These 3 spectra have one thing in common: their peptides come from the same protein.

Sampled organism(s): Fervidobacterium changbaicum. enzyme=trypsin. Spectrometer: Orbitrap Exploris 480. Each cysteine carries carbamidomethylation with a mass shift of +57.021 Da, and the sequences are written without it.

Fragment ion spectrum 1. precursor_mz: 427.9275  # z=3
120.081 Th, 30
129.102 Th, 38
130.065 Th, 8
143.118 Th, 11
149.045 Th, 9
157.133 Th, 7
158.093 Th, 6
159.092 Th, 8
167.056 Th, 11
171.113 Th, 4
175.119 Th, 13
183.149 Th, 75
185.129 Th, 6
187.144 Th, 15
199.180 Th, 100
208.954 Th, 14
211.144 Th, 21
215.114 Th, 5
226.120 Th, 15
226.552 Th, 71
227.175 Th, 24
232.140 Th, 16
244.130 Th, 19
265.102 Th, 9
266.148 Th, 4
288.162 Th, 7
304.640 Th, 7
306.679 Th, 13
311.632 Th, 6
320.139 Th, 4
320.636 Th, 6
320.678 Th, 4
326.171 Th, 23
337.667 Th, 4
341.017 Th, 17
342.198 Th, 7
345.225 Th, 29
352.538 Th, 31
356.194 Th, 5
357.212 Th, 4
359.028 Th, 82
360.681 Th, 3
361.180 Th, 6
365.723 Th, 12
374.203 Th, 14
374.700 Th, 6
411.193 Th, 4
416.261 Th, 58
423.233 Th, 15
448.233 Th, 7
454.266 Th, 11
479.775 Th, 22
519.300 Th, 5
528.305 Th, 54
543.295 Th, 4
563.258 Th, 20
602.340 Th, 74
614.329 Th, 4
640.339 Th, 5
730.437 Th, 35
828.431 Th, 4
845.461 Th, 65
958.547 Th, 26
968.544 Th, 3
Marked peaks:
- 175.119: y1
- 232.140: y2
- 345.225: y3
- 416.261: y4
- 602.340: y5
- 730.437: y6
- 365.723: y6++
- 845.461: y7
- 423.233: y7++
- 958.547: y8
- 479.775: y8++
- 528.305: y9++
- 352.538: y9+++
- 227.175: b2
- 158.093: y1-NH3
- 215.114: y2-NH3
- 357.212: y6-NH3++
- 828.431: y7-NH3
- 519.300: y9-H2O++
- 199.180: a2
- 143.118: internal LG-CO
- 157.133: internal AL-CO
- 171.113: internal LG
- 183.149: internal LP-CO
- 185.129: internal AL
- 211.144: internal LP
- 244.130: internal DK
- 326.171: internal PLD
- 454.266: internal PLDK
- 543.295: internal LDKW
- 159.092: immonium W
Top candidate: LLPLDKWALGR (secure)

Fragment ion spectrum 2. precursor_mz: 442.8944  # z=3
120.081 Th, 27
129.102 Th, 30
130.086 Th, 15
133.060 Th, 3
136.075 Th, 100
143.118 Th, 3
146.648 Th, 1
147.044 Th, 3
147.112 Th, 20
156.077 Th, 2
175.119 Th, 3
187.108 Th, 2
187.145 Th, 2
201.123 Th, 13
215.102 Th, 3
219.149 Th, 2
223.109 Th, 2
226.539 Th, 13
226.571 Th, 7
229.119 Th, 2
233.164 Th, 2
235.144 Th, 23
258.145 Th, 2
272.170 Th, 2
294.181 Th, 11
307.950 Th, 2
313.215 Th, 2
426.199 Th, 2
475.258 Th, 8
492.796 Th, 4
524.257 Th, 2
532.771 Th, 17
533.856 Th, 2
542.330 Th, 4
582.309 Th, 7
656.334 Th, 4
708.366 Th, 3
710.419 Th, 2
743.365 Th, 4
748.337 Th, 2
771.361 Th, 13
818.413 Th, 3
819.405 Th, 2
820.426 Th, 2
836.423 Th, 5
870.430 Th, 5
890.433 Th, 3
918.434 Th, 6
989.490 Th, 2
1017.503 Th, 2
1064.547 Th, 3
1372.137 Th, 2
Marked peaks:
- 147.112: y1
- 294.181: y2
- 708.366: y5
- 836.423: y6
- 475.258: y7++
- 532.771: y8++
- 582.309: y9++
- 129.102: y1-H2O
- 130.086: y1-NH3
- 818.413: y6-H2O
- 819.405: y6-NH3
- 524.257: y8-NH3++
- 235.144: a2
- 187.108: internal VD-CO
- 201.123: internal DI-CO
- 215.102: internal VD
- 229.119: internal DI
- 120.081: immonium F
- 136.075: immonium Y
Top candidate: YVDIQREEFK (secure)

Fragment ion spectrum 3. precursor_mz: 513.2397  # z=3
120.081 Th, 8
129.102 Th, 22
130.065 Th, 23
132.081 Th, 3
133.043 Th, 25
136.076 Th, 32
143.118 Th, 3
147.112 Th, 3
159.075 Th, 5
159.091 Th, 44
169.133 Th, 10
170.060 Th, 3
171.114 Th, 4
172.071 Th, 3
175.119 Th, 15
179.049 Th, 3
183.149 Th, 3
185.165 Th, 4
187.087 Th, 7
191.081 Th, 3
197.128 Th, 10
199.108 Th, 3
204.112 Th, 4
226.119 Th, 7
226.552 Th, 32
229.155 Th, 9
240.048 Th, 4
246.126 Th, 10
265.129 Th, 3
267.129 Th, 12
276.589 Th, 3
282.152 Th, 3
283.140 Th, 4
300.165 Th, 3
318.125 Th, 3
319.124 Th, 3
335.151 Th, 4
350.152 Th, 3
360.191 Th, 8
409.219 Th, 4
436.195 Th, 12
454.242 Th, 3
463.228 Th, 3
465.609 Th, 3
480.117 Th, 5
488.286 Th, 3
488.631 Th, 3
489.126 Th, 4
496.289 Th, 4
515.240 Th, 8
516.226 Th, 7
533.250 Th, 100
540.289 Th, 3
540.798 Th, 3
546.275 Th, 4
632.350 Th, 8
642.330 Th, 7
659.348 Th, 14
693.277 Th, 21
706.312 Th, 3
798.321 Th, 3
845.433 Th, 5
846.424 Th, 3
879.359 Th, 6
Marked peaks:
- 175.119: y1
- 335.151: y2
- 436.195: y3
- 533.250: y4
- 267.129: y4++
- 693.277: y5
- 879.359: y6
- 172.071: b2
- 300.165: b3
- 496.289: b5
- 659.348: b6
- 845.433: b7
- 318.125: y2-NH3
- 515.240: y4-H2O
- 516.226: y4-NH3
- 282.152: b3-H2O
- 283.140: b3-NH3
- 642.330: b6-NH3
- 169.133: internal PV-CO
- 171.114: internal PT-CO
- 197.128: internal PV
- 199.108: internal PT
- 350.152: internal YW
- 360.191: internal PVY
- 488.286: internal KPVY
- 133.043: immonium C(cam)
- 136.076: immonium Y
- 159.091: immonium W
Top candidate: GNKPVYWCPTCR (secure)

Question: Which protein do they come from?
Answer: Isoleucine--tRNA ligase (ileS, A0ABX5QSI5).

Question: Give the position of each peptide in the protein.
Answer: YVDIQREEFK (132-141), GNKPVYWCPTCR (180-191), LLPLDKWALGR (668-678).

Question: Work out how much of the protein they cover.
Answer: 4% coverage, from 33 of 912 residues.